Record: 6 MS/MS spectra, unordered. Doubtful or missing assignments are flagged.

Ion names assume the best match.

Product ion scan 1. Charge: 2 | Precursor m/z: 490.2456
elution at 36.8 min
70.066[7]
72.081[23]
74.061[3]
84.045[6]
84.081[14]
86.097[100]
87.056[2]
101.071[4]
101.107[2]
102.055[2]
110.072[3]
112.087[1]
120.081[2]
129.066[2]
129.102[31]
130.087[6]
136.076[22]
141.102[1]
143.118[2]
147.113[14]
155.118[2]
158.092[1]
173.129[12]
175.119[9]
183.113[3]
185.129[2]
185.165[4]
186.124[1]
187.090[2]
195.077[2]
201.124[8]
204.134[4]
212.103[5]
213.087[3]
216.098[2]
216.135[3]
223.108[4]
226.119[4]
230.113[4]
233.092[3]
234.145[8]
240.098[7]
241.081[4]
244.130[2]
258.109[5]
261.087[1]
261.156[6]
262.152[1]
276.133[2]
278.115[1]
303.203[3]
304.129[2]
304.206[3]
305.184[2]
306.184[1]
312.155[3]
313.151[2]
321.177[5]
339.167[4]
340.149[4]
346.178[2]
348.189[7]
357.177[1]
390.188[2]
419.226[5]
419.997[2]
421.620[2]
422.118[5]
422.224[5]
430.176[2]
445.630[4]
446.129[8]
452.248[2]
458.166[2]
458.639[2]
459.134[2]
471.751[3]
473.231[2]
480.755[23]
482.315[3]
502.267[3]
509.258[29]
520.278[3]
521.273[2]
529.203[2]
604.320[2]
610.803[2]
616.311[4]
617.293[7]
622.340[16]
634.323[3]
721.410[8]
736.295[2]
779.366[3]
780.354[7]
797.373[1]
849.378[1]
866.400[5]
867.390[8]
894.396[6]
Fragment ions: {"y(1) +K": 147.113, "y(2) +N": 261.156, "y(3) +S": 348.189, "y(4) +A": 419.226, "y(5) +T": 520.278, "y(6) +N": 634.323, "y(7) +Y": 797.373, "y(8) +S[-18.0106]": 866.400, "b(2) +LS[-18.0106]": 183.113, "b(3) +Y": 346.178, "y(1)-H2O": 129.102, "y(1)-NH3": 130.087, "y(2)-NH3": 244.130, "y(5)-H2O": 502.267, "y(6)-H2O": 616.311, "y(6)-NH3": 617.293, "y(7)-H2O": 779.366, "y(7)-NH3": 780.354, "y(7)-H2O^2": 390.188, "y(8)-NH3": 849.378, "a(2)": 155.118, "immonium T": 74.061, "immonium K-NH3": 84.081, "immonium L/I": 86.097, "immonium N": 87.056, "immonium K": 101.107, "immonium Y": 136.076}
Plausible peptides:
1) LS[-18.0106]YNTASNK, probability 60%
2) LSYNT[-18.0106]ASNK, probability 20%
3) another sequence or form, probability 20%

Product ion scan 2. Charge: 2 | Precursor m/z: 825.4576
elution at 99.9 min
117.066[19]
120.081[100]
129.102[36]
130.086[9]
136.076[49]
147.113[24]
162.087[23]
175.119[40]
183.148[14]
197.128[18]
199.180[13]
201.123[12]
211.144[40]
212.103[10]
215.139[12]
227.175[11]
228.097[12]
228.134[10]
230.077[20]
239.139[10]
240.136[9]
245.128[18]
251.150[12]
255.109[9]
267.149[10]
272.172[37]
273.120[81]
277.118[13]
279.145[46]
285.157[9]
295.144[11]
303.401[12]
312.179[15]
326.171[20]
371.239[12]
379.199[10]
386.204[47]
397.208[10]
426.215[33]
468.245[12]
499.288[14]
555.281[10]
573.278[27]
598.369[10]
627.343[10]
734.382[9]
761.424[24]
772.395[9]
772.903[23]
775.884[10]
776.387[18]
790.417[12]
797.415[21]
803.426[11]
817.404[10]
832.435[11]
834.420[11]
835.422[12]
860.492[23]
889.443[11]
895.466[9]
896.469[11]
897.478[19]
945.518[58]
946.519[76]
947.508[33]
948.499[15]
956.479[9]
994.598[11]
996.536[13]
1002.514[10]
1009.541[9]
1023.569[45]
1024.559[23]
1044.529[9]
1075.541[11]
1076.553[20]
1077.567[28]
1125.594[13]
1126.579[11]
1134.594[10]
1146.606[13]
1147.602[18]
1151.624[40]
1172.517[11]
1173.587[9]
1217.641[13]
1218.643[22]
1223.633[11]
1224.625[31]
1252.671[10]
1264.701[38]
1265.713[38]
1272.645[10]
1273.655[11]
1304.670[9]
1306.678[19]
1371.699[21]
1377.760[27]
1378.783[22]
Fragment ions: {"y(1) +R": 175.119, "y(2) +P": 272.172, "y(3) +V": 371.239, "y(5) +NL": 598.369, "y(6) +Y": 761.424, "y(7) +V": 860.492, "y(8) +Y": 1023.569, "y(9) +Q": 1151.624, "y(10) +L": 1264.701, "b(2) +[+57.0215]-SQ": 273.120, "b(3) +L": 386.204, "b(4) +L": 499.288, "b(5) +Q": 627.343, "b(6) +Y": 790.417, "y(9)-NH3": 1134.594, "b(2)-H2O": 255.109, "b(6)-H2O": 772.395, "a(1)": 117.066, "a(2)": 245.128, "immonium Y": 136.076, "y(10) isotope": 1265.713}
Plausible peptides:
1) [+57.0215]-SQLLQYVYNLVPR, probability 75%
2) another sequence or form, probability 25%

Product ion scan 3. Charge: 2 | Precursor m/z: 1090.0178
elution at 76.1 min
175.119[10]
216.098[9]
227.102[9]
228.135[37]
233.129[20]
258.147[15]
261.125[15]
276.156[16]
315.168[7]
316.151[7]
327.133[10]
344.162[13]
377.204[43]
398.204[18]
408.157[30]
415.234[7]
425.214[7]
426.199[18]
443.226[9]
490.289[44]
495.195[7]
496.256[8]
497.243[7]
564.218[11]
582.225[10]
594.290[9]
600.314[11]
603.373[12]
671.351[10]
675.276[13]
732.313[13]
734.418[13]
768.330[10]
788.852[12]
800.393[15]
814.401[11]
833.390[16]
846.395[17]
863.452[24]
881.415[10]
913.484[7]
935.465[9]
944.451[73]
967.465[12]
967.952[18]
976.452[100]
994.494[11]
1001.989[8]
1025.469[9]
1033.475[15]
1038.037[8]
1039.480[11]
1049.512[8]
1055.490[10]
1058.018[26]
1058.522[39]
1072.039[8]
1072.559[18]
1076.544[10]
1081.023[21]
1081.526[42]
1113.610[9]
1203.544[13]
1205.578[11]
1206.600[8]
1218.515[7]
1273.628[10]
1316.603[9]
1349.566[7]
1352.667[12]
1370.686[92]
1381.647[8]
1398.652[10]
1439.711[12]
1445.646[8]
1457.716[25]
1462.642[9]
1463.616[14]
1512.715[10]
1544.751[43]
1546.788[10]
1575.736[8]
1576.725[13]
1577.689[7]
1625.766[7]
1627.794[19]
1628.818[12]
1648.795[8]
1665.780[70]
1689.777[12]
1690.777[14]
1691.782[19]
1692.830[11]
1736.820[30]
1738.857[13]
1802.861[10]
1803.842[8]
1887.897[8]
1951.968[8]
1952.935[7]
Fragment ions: {"y(6)": 600.314, "y(7) +A": 671.351, "y(8) +E": 800.393, "y(9) +I": 913.484, "y(10) +Y": 1076.544, "y(11) +E": 1205.578, "y(12) +F": 1352.667, "y(15) +PES": 1665.780, "y(15)^2": 833.390, "y(16) +A": 1736.820, "b(2) +QS": 216.098, "b(4) +AG": 344.162, "b(5) +V": 443.226, "y(10)-H2O": 1058.522, "b(4)-NH3": 327.133, "b(5)-H2O": 425.214, "b(5)-NH3": 426.199, "b(6)-H2O": 496.256, "b(6)-NH3": 497.243, "b(7)-NH3": 594.290, "a(5)": 415.234, "prec-H2O^2": 1081.023, "int AGV": 228.135, "int SAGV": 315.168, "prec-H2O^2 isotope": 1081.526}
Plausible peptides:
1) QSAGVAPESFEYIEAHGTGTK, probability 99%

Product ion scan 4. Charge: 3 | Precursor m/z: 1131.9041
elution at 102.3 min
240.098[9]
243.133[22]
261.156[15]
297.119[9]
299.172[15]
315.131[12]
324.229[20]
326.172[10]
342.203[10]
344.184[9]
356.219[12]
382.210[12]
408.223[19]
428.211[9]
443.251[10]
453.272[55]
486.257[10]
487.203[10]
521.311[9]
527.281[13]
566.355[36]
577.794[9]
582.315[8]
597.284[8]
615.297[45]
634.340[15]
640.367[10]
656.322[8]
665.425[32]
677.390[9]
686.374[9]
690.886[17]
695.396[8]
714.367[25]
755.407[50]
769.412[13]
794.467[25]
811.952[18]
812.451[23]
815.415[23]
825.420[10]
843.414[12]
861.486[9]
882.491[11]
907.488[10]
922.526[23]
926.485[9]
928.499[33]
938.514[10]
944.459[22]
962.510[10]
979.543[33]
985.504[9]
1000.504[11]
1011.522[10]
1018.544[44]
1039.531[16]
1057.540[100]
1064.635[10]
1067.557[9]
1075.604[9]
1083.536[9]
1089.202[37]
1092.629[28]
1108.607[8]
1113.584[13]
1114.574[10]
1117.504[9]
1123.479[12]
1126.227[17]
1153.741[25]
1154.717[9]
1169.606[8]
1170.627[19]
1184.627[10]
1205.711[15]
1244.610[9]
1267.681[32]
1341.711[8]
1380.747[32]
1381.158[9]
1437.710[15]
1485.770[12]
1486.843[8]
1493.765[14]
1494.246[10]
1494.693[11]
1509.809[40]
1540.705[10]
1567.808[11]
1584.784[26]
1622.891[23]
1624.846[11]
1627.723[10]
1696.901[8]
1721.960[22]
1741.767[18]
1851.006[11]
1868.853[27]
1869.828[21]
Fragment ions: {"y(2) +NK": 261.156, "y(3) +F": 408.223, "y(4) +I": 521.311, "y(8)": 907.488, "y(10) +FD": 1169.606, "y(13) +GYE[+21.9819]": 1540.705, "y(14) +S": 1627.723, "y(15) +N": 1741.767, "y(29)^2": 1584.784, "y(30)^3 +P": 1089.202, "b(10)": 1000.504, "b(11) +I": 1113.584, "b(12) +A": 1184.627, "b(28)^2": 1493.765, "b(13)-H2O^2": 640.367, "prec-NH3^3": 1126.227}
Plausible peptides:
1) KPPTFGDASVIALELLNSGYEFDEGSIIFNK, carrying a sodium ion in place of a proton (+21.982 Da) at an undetermined site, probability 40%
2) another sequence or form, probability 60%

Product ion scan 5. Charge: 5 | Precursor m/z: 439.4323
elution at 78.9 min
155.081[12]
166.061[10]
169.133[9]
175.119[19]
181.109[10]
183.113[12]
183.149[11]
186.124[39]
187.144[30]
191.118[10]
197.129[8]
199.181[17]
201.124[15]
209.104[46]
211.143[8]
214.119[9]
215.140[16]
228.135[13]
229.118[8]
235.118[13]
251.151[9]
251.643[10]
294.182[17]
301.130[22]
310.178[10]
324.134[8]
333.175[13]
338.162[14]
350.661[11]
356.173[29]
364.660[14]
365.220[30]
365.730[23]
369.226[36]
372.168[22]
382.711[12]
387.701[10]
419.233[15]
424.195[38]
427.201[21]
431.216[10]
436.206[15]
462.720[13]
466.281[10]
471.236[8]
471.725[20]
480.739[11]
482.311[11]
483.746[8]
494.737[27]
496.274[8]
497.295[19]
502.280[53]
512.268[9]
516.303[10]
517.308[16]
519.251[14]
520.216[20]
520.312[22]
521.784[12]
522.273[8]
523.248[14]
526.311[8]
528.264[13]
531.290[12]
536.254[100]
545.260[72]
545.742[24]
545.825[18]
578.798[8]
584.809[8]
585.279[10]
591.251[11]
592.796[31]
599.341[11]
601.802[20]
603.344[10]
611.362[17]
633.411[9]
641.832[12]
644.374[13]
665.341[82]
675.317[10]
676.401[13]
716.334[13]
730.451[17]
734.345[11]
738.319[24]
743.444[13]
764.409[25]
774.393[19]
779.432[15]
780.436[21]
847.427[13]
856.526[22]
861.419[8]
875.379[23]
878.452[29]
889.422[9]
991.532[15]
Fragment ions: {"y(2) +FK": 294.182, "y(3) +A": 365.220, "y(3)^2": 183.113, "y(4) +H": 502.280, "y(4)^2": 251.643, "y(5) +Y": 665.341, "y(5)^2": 333.175, "y(6) +V": 764.409, "y(6)^2": 382.711, "y(7) +N": 878.452, "y(8) +L": 991.532, "y(8)^2": 496.274, "y(10)^2 +TL": 603.344, "b(3) +FAH": 356.173, "b(7)": 738.319, "b(8) +H": 875.379, "b(9)^2 +L": 494.737, "b(10)^2 +T": 545.260, "b(11)^2 +L": 601.802, "y(7)-NH3": 861.419, "y(7)-NH3^2": 431.216, "b(3)-H2O": 338.162, "b(10)-H2O^2": 536.254, "b(11)-H2O^2": 592.796, "a(2)": 191.118, "int YHA": 372.168, "int VYHA": 471.236}
Plausible peptides:
1) FAHID[-18.0106]GDHLTLLNVYHAFK, probability 45%
2) FAHIDGD[-18.0106]HLTLLNVYHAFK, probability 45%
3) another sequence or form, probability 10%

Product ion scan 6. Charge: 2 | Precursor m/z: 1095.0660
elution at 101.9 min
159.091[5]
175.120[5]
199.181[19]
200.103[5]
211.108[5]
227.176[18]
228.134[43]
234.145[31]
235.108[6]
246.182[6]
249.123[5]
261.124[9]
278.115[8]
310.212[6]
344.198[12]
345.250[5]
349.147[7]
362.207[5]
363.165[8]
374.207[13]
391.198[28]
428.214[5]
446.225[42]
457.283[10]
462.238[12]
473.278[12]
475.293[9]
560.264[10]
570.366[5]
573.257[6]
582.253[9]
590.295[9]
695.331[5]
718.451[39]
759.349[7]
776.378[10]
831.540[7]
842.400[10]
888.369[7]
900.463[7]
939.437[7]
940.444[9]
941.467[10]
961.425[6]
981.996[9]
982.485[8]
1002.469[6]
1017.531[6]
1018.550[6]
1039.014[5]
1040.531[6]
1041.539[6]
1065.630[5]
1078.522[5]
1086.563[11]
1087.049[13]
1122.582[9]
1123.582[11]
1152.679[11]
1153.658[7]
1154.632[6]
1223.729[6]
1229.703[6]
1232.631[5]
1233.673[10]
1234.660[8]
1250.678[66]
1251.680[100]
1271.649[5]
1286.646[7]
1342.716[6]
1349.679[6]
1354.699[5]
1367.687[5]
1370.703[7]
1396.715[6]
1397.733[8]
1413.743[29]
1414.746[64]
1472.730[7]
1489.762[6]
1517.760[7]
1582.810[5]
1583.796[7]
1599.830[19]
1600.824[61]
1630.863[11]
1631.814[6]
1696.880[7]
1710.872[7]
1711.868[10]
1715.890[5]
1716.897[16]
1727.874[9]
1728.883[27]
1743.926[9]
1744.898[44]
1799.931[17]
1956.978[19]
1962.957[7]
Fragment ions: {"y(2) +SK": 234.145, "y(5) +NPD[+21.9819]": 582.253, "y(6) +L": 695.331, "y(7) +F": 842.400, "y(8) +V": 941.467, "y(9) +V": 1040.531, "y(11) +PI": 1250.678, "y(12) +Y": 1413.743, "y(13) +W": 1599.830, "y(14) +Q": 1727.874, "b(2) +LN": 228.134, "b(3) +Y": 391.198, "b(4) +A": 462.238, "b(5) +Q": 590.295, "b(6) +W": 776.378, "b(7) +Y": 939.437, "y(12)-NH3": 1396.715, "y(13)-NH3": 1582.810, "y(14)-NH3": 1710.872, "b(2)-NH3": 211.108, "b(5)-NH3": 573.257, "b(6)-NH3": 759.349, "prec-NH3^2": 1086.563, "int PIV": 310.212, "int YAQ": 363.165, "int YPI": 374.207, "int YPIV": 473.278, "immonium W": 159.091, "y(9) isotope": 1041.539, "y(11) isotope": 1251.680, "y(14)-NH3 isotope": 1711.868}
Plausible peptides:
1) LNYAQWYPIVVFLNPDSK, carrying a sodium ion in place of a proton (+21.982 Da) at an undetermined site, probability 90%

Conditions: This one is from Homo sapiens. The study examines how H3.3K27M oncohistones drive CREB5/ID1 expression to sustain stem-like states in diffuse intrinsic pontine glioma cells, and how CREB5 cooperates with BRG1. Flag-tag immunoprecipitation coupled with mass spectrometry was used to identify interaction partners of a Flag-tagged bait, compared with an empty-vector control. Whole-cell lysates of DIPG cells immunoprecipitated with anti-Flag affinity gel, eluates run on SDS-PAGE, Coomassie-stained bands excised, in-gel digested and analysed by LC-MS/MS on a Q Exactive HF; database search against human UniProt at 1% FDR. Proteolytic enzyme: trypsin. Instrument: Q Exactive HF; fragmentation: HCD.